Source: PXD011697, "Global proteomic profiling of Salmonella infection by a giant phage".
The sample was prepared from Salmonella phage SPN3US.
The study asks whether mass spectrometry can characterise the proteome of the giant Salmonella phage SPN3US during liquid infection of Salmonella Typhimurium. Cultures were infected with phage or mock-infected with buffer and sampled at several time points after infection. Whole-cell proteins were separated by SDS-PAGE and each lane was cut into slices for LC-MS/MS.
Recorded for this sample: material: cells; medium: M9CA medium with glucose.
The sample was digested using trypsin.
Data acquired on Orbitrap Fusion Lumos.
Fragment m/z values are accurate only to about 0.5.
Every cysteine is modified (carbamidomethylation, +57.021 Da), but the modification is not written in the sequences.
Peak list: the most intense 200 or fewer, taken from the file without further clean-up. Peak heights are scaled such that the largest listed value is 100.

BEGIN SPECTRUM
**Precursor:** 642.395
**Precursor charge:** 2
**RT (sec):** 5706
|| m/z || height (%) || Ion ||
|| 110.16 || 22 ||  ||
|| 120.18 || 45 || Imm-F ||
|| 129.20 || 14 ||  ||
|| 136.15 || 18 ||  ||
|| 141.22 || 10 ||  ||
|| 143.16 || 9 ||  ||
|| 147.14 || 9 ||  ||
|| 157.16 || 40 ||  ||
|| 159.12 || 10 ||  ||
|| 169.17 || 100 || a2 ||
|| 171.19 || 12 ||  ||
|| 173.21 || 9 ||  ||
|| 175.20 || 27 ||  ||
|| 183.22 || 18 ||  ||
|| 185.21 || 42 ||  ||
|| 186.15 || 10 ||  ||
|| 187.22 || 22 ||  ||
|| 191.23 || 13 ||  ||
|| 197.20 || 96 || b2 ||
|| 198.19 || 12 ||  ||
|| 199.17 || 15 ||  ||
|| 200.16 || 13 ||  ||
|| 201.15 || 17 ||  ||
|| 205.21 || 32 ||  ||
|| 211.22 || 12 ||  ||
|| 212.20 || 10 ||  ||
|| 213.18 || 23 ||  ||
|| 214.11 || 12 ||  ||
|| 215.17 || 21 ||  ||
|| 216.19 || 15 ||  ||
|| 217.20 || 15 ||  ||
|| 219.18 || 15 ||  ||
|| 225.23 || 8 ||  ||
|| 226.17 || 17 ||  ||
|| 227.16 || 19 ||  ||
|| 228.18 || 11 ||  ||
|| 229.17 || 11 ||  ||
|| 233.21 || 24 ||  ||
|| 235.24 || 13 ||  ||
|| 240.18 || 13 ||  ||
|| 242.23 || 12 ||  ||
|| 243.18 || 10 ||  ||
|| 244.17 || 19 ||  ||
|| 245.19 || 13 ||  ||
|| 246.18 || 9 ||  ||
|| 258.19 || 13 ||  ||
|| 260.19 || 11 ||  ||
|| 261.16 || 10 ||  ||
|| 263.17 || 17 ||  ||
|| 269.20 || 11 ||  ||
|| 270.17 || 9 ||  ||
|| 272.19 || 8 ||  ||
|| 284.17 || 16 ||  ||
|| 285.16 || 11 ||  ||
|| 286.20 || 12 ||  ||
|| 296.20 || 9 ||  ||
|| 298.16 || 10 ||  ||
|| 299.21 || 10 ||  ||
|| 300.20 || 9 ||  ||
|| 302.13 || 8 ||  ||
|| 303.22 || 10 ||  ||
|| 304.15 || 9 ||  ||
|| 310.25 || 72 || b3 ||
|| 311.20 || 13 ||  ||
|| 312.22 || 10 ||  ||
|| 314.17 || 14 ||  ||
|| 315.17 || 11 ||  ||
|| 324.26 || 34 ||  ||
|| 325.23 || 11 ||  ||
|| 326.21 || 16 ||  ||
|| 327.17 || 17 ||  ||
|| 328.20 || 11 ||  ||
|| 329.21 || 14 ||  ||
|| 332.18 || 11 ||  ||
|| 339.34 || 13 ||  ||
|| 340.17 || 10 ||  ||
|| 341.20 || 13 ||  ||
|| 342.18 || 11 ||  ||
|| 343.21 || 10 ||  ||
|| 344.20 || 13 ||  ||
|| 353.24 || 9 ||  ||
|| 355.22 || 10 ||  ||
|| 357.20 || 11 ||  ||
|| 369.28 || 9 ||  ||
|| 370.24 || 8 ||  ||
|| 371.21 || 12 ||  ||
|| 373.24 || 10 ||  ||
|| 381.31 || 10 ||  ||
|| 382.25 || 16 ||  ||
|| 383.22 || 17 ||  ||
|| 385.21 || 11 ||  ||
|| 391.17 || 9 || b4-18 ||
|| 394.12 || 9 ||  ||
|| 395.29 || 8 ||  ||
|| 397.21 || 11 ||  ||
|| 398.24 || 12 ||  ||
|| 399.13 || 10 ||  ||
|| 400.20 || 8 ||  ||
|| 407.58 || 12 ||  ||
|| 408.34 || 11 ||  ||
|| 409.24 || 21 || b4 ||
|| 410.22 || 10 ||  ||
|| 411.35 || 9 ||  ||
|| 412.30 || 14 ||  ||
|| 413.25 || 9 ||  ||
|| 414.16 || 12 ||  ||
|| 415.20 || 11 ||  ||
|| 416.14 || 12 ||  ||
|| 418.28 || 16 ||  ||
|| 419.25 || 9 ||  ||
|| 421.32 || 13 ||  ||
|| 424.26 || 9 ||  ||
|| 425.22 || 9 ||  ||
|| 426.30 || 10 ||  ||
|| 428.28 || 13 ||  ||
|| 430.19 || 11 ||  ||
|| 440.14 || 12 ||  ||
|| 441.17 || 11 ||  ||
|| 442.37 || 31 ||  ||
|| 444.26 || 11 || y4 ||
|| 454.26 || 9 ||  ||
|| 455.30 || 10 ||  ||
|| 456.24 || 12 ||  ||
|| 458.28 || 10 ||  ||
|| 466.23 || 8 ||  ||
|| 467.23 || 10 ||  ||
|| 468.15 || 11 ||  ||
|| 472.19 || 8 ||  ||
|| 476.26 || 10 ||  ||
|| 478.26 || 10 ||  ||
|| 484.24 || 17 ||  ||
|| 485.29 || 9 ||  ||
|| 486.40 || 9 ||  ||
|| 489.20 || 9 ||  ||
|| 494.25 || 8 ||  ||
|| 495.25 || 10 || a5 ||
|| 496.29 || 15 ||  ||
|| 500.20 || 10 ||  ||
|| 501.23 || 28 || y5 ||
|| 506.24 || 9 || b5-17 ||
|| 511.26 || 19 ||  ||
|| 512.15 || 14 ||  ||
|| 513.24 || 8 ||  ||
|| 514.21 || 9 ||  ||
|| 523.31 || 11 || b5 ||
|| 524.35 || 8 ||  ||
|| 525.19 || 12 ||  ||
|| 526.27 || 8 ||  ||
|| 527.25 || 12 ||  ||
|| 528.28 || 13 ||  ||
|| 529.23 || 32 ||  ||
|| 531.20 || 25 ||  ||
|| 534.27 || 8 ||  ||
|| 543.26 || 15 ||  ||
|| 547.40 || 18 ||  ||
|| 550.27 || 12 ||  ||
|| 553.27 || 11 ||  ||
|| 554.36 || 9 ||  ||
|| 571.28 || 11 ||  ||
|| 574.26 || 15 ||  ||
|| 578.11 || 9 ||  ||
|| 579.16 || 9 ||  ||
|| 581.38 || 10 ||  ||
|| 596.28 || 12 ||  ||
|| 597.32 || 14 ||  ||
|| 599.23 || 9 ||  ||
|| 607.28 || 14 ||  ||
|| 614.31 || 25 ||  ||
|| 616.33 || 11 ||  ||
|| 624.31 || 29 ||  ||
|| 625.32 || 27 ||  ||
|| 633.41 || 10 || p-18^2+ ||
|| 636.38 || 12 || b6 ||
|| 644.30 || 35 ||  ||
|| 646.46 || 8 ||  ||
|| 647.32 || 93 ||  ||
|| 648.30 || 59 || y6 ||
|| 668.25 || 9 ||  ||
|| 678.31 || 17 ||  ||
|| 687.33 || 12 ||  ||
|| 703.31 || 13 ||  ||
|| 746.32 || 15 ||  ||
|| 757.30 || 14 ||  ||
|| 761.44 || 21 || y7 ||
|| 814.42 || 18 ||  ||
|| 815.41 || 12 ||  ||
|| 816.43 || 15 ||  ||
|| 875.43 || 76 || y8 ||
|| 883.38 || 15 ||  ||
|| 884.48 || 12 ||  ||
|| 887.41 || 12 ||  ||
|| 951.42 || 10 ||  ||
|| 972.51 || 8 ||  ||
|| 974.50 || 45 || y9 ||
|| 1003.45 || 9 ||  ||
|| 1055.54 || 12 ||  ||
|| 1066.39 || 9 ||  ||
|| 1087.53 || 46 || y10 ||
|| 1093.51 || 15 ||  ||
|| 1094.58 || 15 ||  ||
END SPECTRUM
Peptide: [+26.0157]-AVLVNIFGGIVR (fairly confident, 85%)
Monoisotopic mass: 1282.7761 Da
Share of listed intensity explained: 21%
Bonds covered: 7 of 11
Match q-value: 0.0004
Measured neutral mass: 1282.775 Da
Residues whose order the peaks leave open: A1-V2, G9-R12